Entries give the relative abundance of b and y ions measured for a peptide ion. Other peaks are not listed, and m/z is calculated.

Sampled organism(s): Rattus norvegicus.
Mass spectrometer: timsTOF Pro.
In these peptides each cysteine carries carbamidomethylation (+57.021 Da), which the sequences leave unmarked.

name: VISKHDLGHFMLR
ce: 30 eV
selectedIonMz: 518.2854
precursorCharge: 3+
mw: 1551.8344
#mz;intensity;assignment
288.203;0.09;y2
300.192;0.07;b3
340.690;0.08;b6(2+)
352.189;0.19;y5(2+)
380.700;0.18;y6(2+)
419.243;0.21;y3
425.743;0.09;b8(2+)
437.242;0.08;y7(2+)
494.272;0.26;b9(2+)
494.755;0.18;y8(2+)
563.285;1.00;y9(2+)
565.346;0.06;b5
566.312;0.44;y4
627.332;0.40;y10(2+)
670.848;0.83;y11(2+)
680.373;0.08;b6
703.371;0.22;y5
727.390;0.34;y12(2+)
760.392;0.35;y6
793.457;0.03;b7
850.478;0.07;b8
873.476;0.24;y7
987.537;0.03;b9
988.503;0.29;y8
1125.562;0.07;y9
1134.605;0.05;b10

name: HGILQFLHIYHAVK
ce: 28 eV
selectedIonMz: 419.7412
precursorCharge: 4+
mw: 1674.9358
#mz;intensity;assignment
195.088;0.35;b2
308.172;1.00;b3
309.174;0.14;y5(2+)
317.218;0.52;y3
421.256;0.49;b4
434.245;0.61;y7(2+)
454.277;0.31;y4
473.767;0.72;b8(2+)
490.787;0.66;y8(2+)
549.314;0.75;b5
564.322;0.45;y9(2+)
617.341;0.06;y5
696.383;0.18;b6
730.425;0.16;y6
809.467;0.36;b7
867.484;0.29;y7

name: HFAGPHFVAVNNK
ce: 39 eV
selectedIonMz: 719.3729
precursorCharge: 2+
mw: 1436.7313
#mz;intensity;assignment
285.135;0.31;b2
356.172;0.47;b3
474.267;0.46;y4
545.304;1.00;y5
791.441;0.43;y7
794.373;0.47;b7
893.442;0.46;b8
928.500;0.14;y8
964.479;0.41;b9
1082.574;0.30;y10
1153.611;0.26;y11
1300.680;0.37;y12

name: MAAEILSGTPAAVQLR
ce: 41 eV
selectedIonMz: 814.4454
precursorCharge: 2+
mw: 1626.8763
#mz;intensity;assignment
274.122;0.15;b3
403.165;0.30;b4
416.262;0.65;y3
515.330;0.59;y4
516.249;0.28;b5
586.367;0.31;y5
629.333;0.68;b6
657.404;0.46;y6
716.365;0.83;b7
754.457;1.00;y7
773.386;0.48;b8
855.505;1.00;y8
874.434;0.47;b9
912.526;0.79;y9
999.558;0.88;y10
1112.642;0.55;y11
1225.726;0.18;y12

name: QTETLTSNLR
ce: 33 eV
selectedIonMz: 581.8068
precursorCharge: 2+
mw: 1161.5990
#mz;intensity;assignment
489.278;0.49;y4
573.288;0.90;b5
590.326;1.00;y5
703.410;0.73;y6
804.457;0.93;y7
933.500;0.78;y8
988.495;0.54;b9
1034.548;0.47;y9

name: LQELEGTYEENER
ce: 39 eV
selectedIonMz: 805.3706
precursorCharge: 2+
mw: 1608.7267
#mz;intensity;assignment
242.150;1.00;b2
371.193;0.80;b3
484.277;0.24;b4
547.247;0.23;y4
613.319;0.47;b5
676.290;0.24;y5
771.388;0.17;b7
839.353;0.22;y6
934.452;0.23;b8
940.401;0.31;y7
997.422;0.54;y8
1063.494;0.29;b9
1126.465;0.17;y9
1239.549;0.25;y10
1368.591;0.22;y11

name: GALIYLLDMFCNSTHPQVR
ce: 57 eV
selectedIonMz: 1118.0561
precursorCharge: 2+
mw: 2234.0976
#mz;intensity;assignment
355.234;0.30;b4
499.299;1.00;y4
518.297;0.37;b5
631.381;0.37;b6
636.358;0.24;y5
737.405;0.28;y6
744.465;0.18;b7
824.437;0.19;y7
1098.511;0.13;y9
1245.579;0.24;y10

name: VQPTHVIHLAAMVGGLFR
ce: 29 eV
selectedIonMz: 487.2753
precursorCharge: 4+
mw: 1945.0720
#mz;intensity;assignment
228.134;0.25;b2
275.161;0.28;y5(2+)
322.187;0.19;y2
456.756;0.21;b8(2+)
461.252;0.18;y9(2+)
492.293;0.18;y4
513.298;0.20;b9(2+)
548.817;0.13;b10(2+)
549.314;1.00;y5
584.335;0.28;b11(2+)
586.324;0.18;y11(2+)
648.383;0.14;y6
662.362;0.20;b6
775.446;0.11;b7
779.423;0.21;y7
850.460;0.14;y8
912.505;0.06;b8
921.497;0.05;y9
1034.582;0.11;y10

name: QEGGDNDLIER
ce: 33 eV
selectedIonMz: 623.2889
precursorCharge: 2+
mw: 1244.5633
#mz;intensity;assignment
258.108;0.45;b2
304.162;1.00;y2
372.151;0.99;b4
417.246;0.73;y3
530.330;0.56;y4
645.357;0.83;y5
759.400;0.47;y6
874.427;0.31;y7
931.448;0.51;y8
988.469;1.00;y9
1117.512;0.32;y10

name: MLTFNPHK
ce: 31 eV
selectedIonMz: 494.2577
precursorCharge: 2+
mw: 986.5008
#mz;intensity;assignment
245.132;0.27;b2
284.172;0.43;y2
346.180;0.21;b3
381.224;0.58;y3
495.267;0.33;y4
642.336;0.46;y5
743.383;1.00;y6
841.403;0.05;b7
856.468;0.26;y7

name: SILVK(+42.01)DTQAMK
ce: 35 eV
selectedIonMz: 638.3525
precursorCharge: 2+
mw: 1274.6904
#mz;intensity;assignment
201.123;0.29;b2
278.153;0.28;y2
314.207;0.39;b3
349.190;0.07;y3
413.276;0.35;b4
477.249;0.17;y4
578.297;0.25;y5
583.381;0.14;b5
693.324;0.30;y6
698.408;0.13;b6
799.456;0.16;b7
863.429;1.00;y7
962.498;0.47;y8
998.552;0.13;b9
1075.582;0.26;y9

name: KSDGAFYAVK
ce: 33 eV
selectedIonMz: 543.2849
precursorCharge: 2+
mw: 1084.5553
#mz;intensity;assignment
331.161;1.00;b3
480.282;0.83;y4
606.288;0.11;b6
755.409;0.58;y7
769.352;0.49;b7
840.389;0.64;b8
870.436;0.64;y8
939.457;0.29;b9
957.468;0.90;y9